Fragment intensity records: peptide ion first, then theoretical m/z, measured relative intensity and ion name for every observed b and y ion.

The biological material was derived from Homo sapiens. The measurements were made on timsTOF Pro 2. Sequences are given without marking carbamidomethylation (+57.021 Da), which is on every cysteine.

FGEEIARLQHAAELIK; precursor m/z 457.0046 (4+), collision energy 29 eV
m/z=334.140; y=869; id=b(3)
m/z=391.232; y=848; id=y(7)++
m/z=463.182; y=698; id=b(4)
m/z=502.324; y=301; id=y(4)
m/z=573.361; y=561; id=y(5)
m/z=591.307; y=581; id=b(10)++
m/z=625.372; y=671; id=y(11)++
m/z=644.398; y=561; id=y(6)
m/z=662.344; y=999; id=b(12)++
m/z=681.914; y=698; id=y(12)++
m/z=726.865; y=746; id=b(13)++
m/z=746.436; y=602; id=y(13)++
m/z=781.457; y=671; id=y(7)
m/z=916.489; y=678; id=b(8)
m/z=1044.547; y=609; id=b(9)
m/z=1181.606; y=267; id=b(10)

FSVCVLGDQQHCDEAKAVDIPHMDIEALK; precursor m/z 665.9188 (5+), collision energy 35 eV
m/z=478.747; y=562; id=y(8)++
m/z=494.207; y=417; id=b(4)
m/z=527.273; y=753; id=y(9)++
m/z=573.361; y=191; id=y(5)
m/z=583.816; y=999; id=y(10)++
m/z=593.275; y=50; id=b(5)
m/z=636.296; y=813; id=b(11)++
m/z=688.388; y=783; id=y(6)
m/z=726.382; y=75; id=y(13)++
m/z=819.428; y=607; id=y(7)
m/z=1027.998; y=502; id=y(18)++
m/z=1053.540; y=346; id=y(9)
m/z=1166.624; y=371; id=y(10)
m/z=1271.584; y=161; id=b(11)
m/z=1281.651; y=512; id=y(11)

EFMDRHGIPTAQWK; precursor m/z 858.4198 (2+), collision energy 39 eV
m/z=532.288; y=818; id=y(4)
m/z=679.287; y=428; id=b(5)
m/z=730.388; y=999; id=y(6)
m/z=900.494; y=934; id=y(8)
m/z=986.451; y=869; id=b(8)
m/z=1037.553; y=765; id=y(9)
m/z=1383.647; y=649; id=b(12)

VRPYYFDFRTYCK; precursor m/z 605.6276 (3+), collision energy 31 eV
m/z=307.143; y=260; id=y(2)
m/z=437.716; y=999; id=y(6)++
m/z=471.229; y=308; id=b(7)++
m/z=516.293; y=171; id=b(4)
m/z=571.254; y=177; id=y(4)
m/z=622.814; y=238; id=b(9)++
m/z=673.338; y=202; id=b(10)++
m/z=679.356; y=276; id=b(5)
m/z=727.356; y=148; id=y(5)
m/z=754.870; y=146; id=b(11)++
m/z=780.353; y=272; id=y(11)++
m/z=826.425; y=115; id=b(6)
m/z=834.885; y=186; id=b(12)++
m/z=858.404; y=121; id=y(12)++
m/z=874.424; y=128; id=y(6)
m/z=941.452; y=227; id=b(7)
m/z=989.451; y=186; id=y(7)
m/z=1136.519; y=101; id=y(8)
m/z=1299.583; y=112; id=y(9)

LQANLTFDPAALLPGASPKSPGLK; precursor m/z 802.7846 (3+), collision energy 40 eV
m/z=242.150; y=194; id=b(2)
m/z=251.155; y=181; id=y(5)++
m/z=313.187; y=225; id=b(3)
m/z=407.245; y=141; id=y(8)++
m/z=414.271; y=175; id=y(4)
m/z=427.230; y=181; id=b(4)
m/z=501.303; y=153; id=y(5)
m/z=519.801; y=441; id=y(11)++
m/z=540.314; y=313; id=b(5)
m/z=576.343; y=178; id=y(12)++
m/z=629.398; y=15; id=y(6)
m/z=632.885; y=171; id=y(13)++
m/z=641.362; y=188; id=b(6)
m/z=668.403; y=119; id=y(14)++
m/z=726.451; y=494; id=y(7)
m/z=752.448; y=294; id=y(16)++
m/z=788.430; y=109; id=b(7)
m/z=809.962; y=316; id=y(17)++
m/z=813.483; y=94; id=y(8)
m/z=883.496; y=231; id=y(18)++
m/z=884.520; y=96; id=y(9)
m/z=903.457; y=138; id=b(8)
m/z=934.020; y=549; id=y(19)++
m/z=941.541; y=59; id=y(10)
m/z=990.562; y=184; id=y(20)++
m/z=1000.510; y=60; id=b(9)
m/z=1038.594; y=999; id=y(11)
m/z=1047.583; y=210; id=y(21)++
m/z=1071.547; y=146; id=b(10)
m/z=1083.102; y=187; id=y(22)++
m/z=1142.584; y=227; id=b(11)
m/z=1151.678; y=253; id=y(12)
m/z=1255.668; y=82; id=b(12)
m/z=1264.762; y=35; id=y(13)
m/z=1335.799; y=132; id=y(14)
m/z=1368.752; y=84; id=b(13)
m/z=1406.837; y=60; id=y(15)
m/z=1503.889; y=100; id=y(16)
m/z=1680.896; y=34; id=b(17)

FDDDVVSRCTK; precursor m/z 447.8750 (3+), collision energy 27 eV
m/z=263.103; y=569; id=b(2)
m/z=375.700; y=247; id=y(6)++
m/z=378.130; y=178; id=b(3)
m/z=425.234; y=663; id=y(7)++
m/z=482.748; y=757; id=y(8)++
m/z=540.261; y=173; id=y(9)++
m/z=564.292; y=638; id=y(4)
m/z=592.225; y=381; id=b(5)
m/z=597.775; y=950; id=y(10)++
m/z=651.324; y=999; id=y(5)
m/z=750.393; y=989; id=y(6)
m/z=849.461; y=435; id=y(7)
m/z=934.427; y=213; id=b(8)
m/z=964.488; y=465; id=y(8)
m/z=1079.515; y=445; id=y(9)
m/z=1194.542; y=237; id=y(10)

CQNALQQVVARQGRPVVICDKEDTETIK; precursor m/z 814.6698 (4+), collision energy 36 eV
m/z=403.139; y=458; id=b(3)
m/z=474.177; y=506; id=b(4)
m/z=587.261; y=846; id=b(5)
m/z=835.404; y=687; id=y(7)
m/z=942.446; y=999; id=b(8)
m/z=963.499; y=895; id=y(8)
m/z=1078.526; y=569; id=y(9)
m/z=1275.655; y=749; id=b(22)++
m/z=1333.168; y=652; id=b(23)++

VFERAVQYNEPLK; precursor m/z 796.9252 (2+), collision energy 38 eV
m/z=357.250; y=756; id=y(3)
m/z=376.187; y=644; id=b(3)
m/z=532.288; y=980; id=b(4)
m/z=603.325; y=896; id=b(5)
m/z=702.393; y=878; id=b(6)
m/z=830.452; y=999; id=b(7)
m/z=891.457; y=961; id=y(7)
m/z=1061.563; y=336; id=y(9)
m/z=1107.558; y=439; id=b(9)
m/z=1236.601; y=588; id=b(10)
m/z=1446.738; y=598; id=b(12)

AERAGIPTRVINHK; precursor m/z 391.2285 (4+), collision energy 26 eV
m/z=243.127; y=282; id=b(5)++
m/z=284.172; y=260; id=y(2)
m/z=357.188; y=122; id=b(3)
m/z=383.738; y=321; id=y(6)++
m/z=428.225; y=157; id=b(4)
m/z=434.262; y=335; id=y(7)++
m/z=476.770; y=193; id=b(9)++
m/z=482.788; y=304; id=y(8)++
m/z=485.247; y=999; id=b(5)
m/z=511.299; y=230; id=y(4)
m/z=539.330; y=360; id=y(9)++
m/z=598.331; y=304; id=b(6)
m/z=610.367; y=225; id=y(5)
m/z=639.867; y=426; id=b(12)++
m/z=681.410; y=174; id=y(12)++
m/z=766.468; y=211; id=y(6)
m/z=867.516; y=353; id=y(7)
m/z=964.569; y=95; id=y(8)
m/z=1134.674; y=105; id=y(10)

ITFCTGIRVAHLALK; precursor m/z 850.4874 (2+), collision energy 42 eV
m/z=260.197; y=859; id=y(2)
m/z=331.234; y=999; id=y(3)
m/z=444.318; y=892; id=y(4)
m/z=581.377; y=818; id=y(5)
m/z=652.414; y=702; id=y(6)
m/z=793.391; y=818; id=b(7)
m/z=907.584; y=487; id=y(8)
m/z=949.492; y=438; id=b(8)
m/z=1077.689; y=363; id=y(10)
m/z=1119.598; y=603; id=b(10)
m/z=1178.737; y=289; id=y(11)
m/z=1256.657; y=578; id=b(11)
m/z=1338.767; y=826; id=y(12)
m/z=1369.741; y=305; id=b(12)
m/z=1440.778; y=438; id=b(13)

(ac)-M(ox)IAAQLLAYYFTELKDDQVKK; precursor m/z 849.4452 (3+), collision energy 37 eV
m/z=303.137; y=420; id=b(2)
m/z=374.174; y=939; id=b(3)
m/z=445.212; y=999; id=b(4)
m/z=502.335; y=109; id=y(4)
m/z=573.270; y=247; id=b(5)
m/z=602.333; y=485; id=y(10)++
m/z=617.362; y=475; id=y(5)
m/z=686.354; y=326; id=b(6)
m/z=757.398; y=455; id=y(12)++
m/z=799.438; y=386; id=b(7)
m/z=838.930; y=297; id=y(13)++
m/z=870.475; y=321; id=b(8)
m/z=874.449; y=766; id=y(14)++
m/z=930.991; y=653; id=y(15)++
m/z=987.533; y=643; id=y(16)++
m/z=1051.562; y=939; id=y(17)++
m/z=1087.081; y=900; id=y(18)++
m/z=1122.599; y=707; id=y(19)++
m/z=1179.141; y=326; id=y(20)++
m/z=1200.611; y=203; id=b(20)++
m/z=1203.658; y=445; id=y(10)
m/z=1350.726; y=737; id=y(11)
m/z=1513.790; y=143; id=y(12)
m/z=1676.853; y=237; id=y(13)

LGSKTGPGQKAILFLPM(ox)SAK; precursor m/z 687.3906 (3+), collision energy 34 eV
m/z=258.145; y=686; id=b(3)
m/z=477.772; y=681; id=b(10)++
m/z=553.818; y=653; id=y(10)++
m/z=617.865; y=675; id=y(11)++
m/z=626.375; y=514; id=b(13)++
m/z=662.354; y=128; id=y(6)
m/z=809.423; y=770; id=y(7)
m/z=826.442; y=999; id=b(9)
m/z=954.537; y=859; id=b(10)
m/z=957.529; y=530; id=b(19)++
m/z=1106.628; y=257; id=y(10)
m/z=1234.723; y=162; id=y(11)
m/z=1251.742; y=502; id=b(13)

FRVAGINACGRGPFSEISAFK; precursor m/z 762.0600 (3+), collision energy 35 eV
m/z=304.177; y=747; id=b(2)
m/z=415.238; y=908; id=b(8)++
m/z=452.250; y=489; id=y(4)
m/z=531.304; y=210; id=b(5)
m/z=565.334; y=230; id=y(5)
m/z=644.388; y=650; id=b(6)
m/z=752.385; y=580; id=b(14)++
m/z=829.468; y=335; id=b(8)
m/z=860.423; y=391; id=b(16)++
m/z=916.965; y=713; id=b(17)++
m/z=941.467; y=280; id=y(18)++
m/z=960.481; y=503; id=b(18)++
m/z=991.002; y=699; id=y(19)++
m/z=995.999; y=999; id=b(19)++
m/z=1069.534; y=461; id=b(20)++